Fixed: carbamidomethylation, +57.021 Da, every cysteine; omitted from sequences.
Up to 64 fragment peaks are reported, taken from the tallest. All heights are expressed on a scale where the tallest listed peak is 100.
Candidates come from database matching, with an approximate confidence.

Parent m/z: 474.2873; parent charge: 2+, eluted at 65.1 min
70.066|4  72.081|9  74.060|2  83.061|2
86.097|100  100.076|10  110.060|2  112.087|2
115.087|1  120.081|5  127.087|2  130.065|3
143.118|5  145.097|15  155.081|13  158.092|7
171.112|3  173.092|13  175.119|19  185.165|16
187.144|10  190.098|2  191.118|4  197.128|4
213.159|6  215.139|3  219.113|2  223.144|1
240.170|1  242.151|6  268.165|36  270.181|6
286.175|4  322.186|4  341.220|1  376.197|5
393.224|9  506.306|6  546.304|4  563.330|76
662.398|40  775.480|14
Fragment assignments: {"y1": 175.119, "y2": 322.186, "y3": 393.224, "y4": 506.306, "y5": 563.330, "y6": 662.398, "y7": 775.480, "b2": 173.092, "b3": 286.175, "y1-NH3": 158.092, "y3-NH3": 376.197, "y5-NH3": 546.304, "b2-H2O": 155.081, "b3-H2O": 268.165, "a2": 145.097, "internal-GL-CO": 143.118, "internal-GL": 171.112, "internal-LV-CO": 185.165, "internal-TL-CO": 187.144, "internal-AF-CO": 191.118, "internal-TL-H2O": 197.128, "internal-LV": 213.159, "internal-TL": 215.139, "internal-AF": 219.113, "internal-GLA": 242.151, "internal-LVG": 270.181, "internal-VGLA": 341.220, "imm(V)": 72.081, "imm(T)": 74.060, "imm(L/I)": 86.097, "imm(R-NH3)": 112.087, "imm(F)": 120.081}
Potential peptides:
1. ATLVGLAFR (0.99)
Matched intensity: 94% | Bonds covered: 7 of 8 | Termini: one end was not made by the enzyme | Order taken from the database: A1-T2

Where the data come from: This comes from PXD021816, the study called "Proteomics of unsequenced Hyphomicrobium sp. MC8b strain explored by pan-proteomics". Sample: Hyphomicrobium sp. MC8b. Experimental condition: strain: MC8b; material: cells; medium: mineral minimal medium; time: exponential phase; genome: PRJEB40967. Digestion was done with trypsin. MS/MS acquired on Q Exactive HF.